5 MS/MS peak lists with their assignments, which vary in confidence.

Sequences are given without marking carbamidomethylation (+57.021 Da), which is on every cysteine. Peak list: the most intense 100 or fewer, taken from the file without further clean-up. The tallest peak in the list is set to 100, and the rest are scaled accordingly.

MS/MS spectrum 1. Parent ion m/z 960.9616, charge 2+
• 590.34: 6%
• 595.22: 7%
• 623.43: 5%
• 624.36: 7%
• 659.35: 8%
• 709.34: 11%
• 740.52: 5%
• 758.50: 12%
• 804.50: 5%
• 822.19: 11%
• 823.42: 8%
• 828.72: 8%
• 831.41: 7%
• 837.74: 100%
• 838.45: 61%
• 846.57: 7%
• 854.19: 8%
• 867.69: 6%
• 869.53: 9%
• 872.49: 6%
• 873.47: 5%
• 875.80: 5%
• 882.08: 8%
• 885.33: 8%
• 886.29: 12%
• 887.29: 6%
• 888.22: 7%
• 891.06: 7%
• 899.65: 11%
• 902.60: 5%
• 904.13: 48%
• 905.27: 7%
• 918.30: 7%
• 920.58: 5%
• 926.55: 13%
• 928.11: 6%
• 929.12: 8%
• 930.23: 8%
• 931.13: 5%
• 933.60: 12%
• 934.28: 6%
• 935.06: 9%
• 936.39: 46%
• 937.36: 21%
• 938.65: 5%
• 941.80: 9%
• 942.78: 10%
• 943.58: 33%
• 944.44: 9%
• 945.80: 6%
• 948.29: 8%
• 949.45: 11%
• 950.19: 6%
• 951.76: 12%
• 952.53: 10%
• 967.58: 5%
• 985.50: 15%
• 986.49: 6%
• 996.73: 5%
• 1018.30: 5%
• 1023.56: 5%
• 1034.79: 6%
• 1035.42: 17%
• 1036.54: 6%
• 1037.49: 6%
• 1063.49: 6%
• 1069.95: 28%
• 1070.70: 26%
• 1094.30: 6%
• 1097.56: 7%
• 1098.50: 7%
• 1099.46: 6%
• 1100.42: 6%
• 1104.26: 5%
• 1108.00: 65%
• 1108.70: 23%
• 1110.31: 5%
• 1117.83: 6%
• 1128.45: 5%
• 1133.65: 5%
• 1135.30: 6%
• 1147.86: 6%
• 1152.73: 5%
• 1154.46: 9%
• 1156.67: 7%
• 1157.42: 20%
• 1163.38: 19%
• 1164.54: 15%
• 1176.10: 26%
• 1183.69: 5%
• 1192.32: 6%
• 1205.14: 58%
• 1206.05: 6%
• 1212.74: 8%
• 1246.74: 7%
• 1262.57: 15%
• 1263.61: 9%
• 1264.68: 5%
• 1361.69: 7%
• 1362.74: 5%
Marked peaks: no assignments
Sequences that fit: no peptide assigned
Observed mass: 1919.909 Da

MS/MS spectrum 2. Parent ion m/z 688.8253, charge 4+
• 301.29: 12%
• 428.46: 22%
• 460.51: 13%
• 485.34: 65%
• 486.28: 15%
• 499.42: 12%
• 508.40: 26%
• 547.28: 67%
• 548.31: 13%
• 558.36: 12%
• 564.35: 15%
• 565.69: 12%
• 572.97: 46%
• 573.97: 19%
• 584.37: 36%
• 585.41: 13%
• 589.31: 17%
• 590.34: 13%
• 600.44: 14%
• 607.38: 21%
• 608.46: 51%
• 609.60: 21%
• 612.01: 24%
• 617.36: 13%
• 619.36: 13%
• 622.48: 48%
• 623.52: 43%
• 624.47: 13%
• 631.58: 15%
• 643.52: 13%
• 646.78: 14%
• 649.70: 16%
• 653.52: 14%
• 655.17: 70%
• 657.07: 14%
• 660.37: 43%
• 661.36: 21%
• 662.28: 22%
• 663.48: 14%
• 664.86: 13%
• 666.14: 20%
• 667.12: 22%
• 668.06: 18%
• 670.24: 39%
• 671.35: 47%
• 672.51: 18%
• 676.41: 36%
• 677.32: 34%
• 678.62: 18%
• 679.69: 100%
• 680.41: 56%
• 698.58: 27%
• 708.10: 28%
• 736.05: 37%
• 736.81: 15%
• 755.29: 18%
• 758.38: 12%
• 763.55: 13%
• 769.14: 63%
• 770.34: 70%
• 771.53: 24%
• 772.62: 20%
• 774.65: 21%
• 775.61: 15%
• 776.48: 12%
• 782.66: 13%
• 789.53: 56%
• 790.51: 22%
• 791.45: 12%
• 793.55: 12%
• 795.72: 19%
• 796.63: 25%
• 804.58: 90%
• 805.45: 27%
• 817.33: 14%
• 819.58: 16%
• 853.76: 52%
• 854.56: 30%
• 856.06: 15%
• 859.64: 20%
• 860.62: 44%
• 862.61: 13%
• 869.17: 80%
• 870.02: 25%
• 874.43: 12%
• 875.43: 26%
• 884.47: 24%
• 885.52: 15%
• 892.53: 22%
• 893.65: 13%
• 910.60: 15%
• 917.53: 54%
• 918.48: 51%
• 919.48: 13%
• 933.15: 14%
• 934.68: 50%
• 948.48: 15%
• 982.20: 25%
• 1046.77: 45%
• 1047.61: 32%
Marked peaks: y4 547.28; y5 +L 660.37; y7 +EE 918.48; y12++ 769.14; y13++ +A 804.58; y14++ +E 869.17; y15++ +M 934.68; b7 884.47; b8++ +M 508.40; b9++ +E 572.97; b14++ 853.76; b15++ +Q 917.53; b16++ +E 982.20; b17++ +E 1046.77; b18+++ +L 736.05; b13++ or y6 789.53; y4 isotope 548.31; y5 isotope 661.36; b7 isotope 885.52; y7 isotope 919.48
Sequences that fit:
1. IRELNEEMEAYKAQQEELDEQR selected as M+1 (prob. 0.55)
2. IRELNEEMEAYKAQQ[+0.9840]EELDEQR (prob. 0.15)
3. IRELNEEMEAYKAQQEELDEQ[+0.9840]R (prob. 0.10)
4. IRELNEEMEAYKAQ[+0.9840]QEELDEQR (prob. 0.05)
Observed mass: 2751.272 Da (M+1 peak)

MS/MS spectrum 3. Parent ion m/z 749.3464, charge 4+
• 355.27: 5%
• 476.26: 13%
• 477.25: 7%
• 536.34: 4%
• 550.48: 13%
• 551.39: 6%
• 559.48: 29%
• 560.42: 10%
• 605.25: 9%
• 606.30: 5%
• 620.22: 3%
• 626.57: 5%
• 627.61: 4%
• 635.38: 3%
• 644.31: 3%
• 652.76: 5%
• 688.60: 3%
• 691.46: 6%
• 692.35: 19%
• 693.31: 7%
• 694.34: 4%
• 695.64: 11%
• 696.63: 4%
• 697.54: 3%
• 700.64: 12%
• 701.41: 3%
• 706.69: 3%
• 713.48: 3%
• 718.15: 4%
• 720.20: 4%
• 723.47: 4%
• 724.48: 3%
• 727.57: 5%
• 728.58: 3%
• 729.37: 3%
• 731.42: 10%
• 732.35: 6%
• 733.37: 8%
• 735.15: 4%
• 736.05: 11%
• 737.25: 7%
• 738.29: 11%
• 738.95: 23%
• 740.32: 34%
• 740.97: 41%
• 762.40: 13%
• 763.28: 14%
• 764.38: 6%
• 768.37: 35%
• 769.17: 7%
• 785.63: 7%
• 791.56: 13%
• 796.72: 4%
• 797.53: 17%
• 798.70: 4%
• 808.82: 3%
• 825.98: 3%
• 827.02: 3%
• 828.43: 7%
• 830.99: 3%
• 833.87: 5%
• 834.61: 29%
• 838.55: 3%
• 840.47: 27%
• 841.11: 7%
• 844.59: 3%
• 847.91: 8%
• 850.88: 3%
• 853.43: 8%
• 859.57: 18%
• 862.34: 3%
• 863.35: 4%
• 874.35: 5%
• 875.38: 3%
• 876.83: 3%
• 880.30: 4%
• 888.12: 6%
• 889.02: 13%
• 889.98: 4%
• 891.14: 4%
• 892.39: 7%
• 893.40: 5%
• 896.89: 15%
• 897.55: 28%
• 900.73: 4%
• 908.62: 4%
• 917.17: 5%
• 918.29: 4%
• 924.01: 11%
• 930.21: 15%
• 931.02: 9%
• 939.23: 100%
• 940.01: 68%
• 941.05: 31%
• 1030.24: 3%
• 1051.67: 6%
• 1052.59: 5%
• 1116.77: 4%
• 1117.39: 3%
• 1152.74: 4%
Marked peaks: y4 476.26; y5 +E 605.25; y6 +S 692.35; y7 +A 763.28; y8 +E 892.39; y10++ +PQ 559.48; y19+++ 700.64; b15++ 853.43; b16++ +A 889.02; b17++ +T 939.23; b21+++ 768.37; b22+++ +S 797.53; b23+++ +E 840.47; b24+++ +G 859.57; y20+++ or b20-H2O+++ 738.95; y14-H2O++ or b21-H2O+++ 762.40; y6 isotope 693.31
Sequences that fit:
1. RLDLPEGN[+0.9840]DGWQAHDATPQEASEGIMR (prob. 0.80)
2. RLDLPEGNDGWQ[+0.9840]AHDATPQEASEGIMR (prob. 0.10)
Observed mass: 2993.356 Da

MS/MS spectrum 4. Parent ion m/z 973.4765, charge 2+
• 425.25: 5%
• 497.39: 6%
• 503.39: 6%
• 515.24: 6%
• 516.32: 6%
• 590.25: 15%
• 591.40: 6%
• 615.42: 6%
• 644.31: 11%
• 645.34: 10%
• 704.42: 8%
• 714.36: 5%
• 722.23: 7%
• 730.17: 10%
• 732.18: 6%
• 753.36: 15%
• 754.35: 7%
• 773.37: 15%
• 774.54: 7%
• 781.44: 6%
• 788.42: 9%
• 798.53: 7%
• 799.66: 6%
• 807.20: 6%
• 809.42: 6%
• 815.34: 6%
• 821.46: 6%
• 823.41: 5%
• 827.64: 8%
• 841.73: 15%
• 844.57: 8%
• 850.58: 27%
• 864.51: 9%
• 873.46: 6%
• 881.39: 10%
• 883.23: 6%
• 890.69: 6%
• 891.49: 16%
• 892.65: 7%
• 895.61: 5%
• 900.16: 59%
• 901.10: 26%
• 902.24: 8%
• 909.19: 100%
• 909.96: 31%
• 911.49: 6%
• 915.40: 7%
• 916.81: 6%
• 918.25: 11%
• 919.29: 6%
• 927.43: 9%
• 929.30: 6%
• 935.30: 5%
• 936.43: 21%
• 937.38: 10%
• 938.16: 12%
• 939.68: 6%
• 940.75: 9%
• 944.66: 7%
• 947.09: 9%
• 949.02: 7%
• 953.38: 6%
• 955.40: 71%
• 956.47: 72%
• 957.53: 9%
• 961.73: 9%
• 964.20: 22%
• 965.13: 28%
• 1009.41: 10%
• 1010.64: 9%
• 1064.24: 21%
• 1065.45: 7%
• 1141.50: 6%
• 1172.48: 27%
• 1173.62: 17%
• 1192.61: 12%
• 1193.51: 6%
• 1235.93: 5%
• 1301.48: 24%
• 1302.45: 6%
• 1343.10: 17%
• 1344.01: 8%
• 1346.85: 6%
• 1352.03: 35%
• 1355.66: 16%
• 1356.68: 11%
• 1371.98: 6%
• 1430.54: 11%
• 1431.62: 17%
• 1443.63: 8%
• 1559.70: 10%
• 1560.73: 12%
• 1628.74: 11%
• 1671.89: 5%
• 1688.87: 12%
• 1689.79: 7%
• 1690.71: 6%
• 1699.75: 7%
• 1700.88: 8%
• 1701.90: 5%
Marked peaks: y4 503.39; y5 +S 590.25; y6 +Y 753.36; y7 +Q 881.39; y8 +Q 1009.41; y9 +Y 1172.48; y10 +E 1301.48; y11 +E 1430.54; y12 +E 1559.70; y13 +E 1688.87; y14++ +K 909.19; b4 515.24; b5 +E 644.31; b6 +E 773.37; b7 +Y 936.43; b9 +QQ 1192.61; b10 +Y 1355.66; b12 +SW 1628.74; b13 +A 1699.75; b13++ 850.58; b4-H2O 497.39; b7-H2O 918.25; b14++ or y14-H2O++ 900.16; parent-H2O++ 964.20; y5 isotope 591.40; y6 isotope 754.35; b6 isotope 774.54; b7 isotope 937.38; y9 isotope 1173.62; b9 isotope 1193.51; y10 isotope 1302.45; b10 isotope 1356.68; y12 isotope 1560.73; y13 isotope 1689.79; b13 isotope 1700.88
Sequences that fit:
1. KKEEEEYQQYSWAVK selected as M+1 (prob. 0.99)
PTMs: none
Explained intensity: 43%
Observed mass: 1944.938 Da (M+1 peak)

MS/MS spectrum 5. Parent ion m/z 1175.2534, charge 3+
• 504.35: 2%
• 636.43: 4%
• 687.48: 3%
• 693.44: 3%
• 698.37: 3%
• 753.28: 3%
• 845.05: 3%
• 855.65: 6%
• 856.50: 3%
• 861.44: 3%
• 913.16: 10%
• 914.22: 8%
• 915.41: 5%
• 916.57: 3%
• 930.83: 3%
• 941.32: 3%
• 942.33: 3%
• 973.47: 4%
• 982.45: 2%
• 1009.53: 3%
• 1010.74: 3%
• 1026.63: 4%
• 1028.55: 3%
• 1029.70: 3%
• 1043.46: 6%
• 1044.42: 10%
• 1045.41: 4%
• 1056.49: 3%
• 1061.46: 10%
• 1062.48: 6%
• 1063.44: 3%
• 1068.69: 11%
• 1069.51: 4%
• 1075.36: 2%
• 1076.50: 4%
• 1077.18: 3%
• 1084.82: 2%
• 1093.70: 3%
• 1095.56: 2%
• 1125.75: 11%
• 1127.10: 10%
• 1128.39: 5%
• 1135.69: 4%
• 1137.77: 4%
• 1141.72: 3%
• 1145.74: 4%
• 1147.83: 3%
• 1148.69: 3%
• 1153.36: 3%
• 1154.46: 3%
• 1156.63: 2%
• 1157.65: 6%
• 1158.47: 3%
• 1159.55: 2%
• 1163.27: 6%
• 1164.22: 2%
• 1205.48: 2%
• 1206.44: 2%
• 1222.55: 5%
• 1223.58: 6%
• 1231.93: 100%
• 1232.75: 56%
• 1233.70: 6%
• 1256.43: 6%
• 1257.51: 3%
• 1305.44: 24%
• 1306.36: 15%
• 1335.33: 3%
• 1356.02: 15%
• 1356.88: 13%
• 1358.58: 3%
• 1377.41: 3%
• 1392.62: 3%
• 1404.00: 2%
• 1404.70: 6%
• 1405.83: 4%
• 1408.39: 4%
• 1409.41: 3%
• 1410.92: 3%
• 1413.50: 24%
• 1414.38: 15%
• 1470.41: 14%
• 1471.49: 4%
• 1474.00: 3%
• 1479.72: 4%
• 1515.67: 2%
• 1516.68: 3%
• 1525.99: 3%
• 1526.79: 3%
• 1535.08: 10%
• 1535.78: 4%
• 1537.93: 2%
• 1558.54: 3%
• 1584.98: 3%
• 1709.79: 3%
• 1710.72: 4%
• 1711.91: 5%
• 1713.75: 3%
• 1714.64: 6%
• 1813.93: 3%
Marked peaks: y9 1028.55; y16 1709.79; y16++ 855.65; y17++ +D 913.16; y20++ +PTI 1068.69; y21++ +N 1125.75; y23++ +PD 1231.93; y24++ +F 1305.44; y25++ +T 1356.02; b9 1061.46; b16 1813.93; b9-H2O 1043.46; b9-NH3 1044.42; y26++ or b26++ 1413.50; b9-NH3 isotope 1045.41; b9 isotope 1062.48; y16 isotope 1710.72
Sequences that fit:
1. INEVELDTFPDNPTIDPVTGDVLLGCHPIGFK selected as M+1 (prob. 0.40)
2. INEVELDTFPDN[+0.9840]PTIDPVTGDVLLGCHPIGFK (prob. 0.30)
Observed mass: 3522.738 Da (M+1 peak)

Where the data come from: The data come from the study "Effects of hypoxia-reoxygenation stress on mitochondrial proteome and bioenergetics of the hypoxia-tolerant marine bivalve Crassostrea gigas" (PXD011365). Biological source: Magallana gigas. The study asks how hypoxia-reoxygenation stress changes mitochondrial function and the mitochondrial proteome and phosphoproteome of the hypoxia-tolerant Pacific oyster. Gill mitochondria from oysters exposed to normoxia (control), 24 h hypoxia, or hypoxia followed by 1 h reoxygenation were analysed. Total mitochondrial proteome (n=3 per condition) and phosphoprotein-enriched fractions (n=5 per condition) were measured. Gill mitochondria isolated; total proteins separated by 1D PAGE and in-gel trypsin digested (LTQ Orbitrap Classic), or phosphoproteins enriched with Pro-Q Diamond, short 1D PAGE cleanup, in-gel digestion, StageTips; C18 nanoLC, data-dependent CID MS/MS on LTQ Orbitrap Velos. The peptides come from proteins digested with trypsin. The fragment scans are low resolution (about ±0.5 m/z).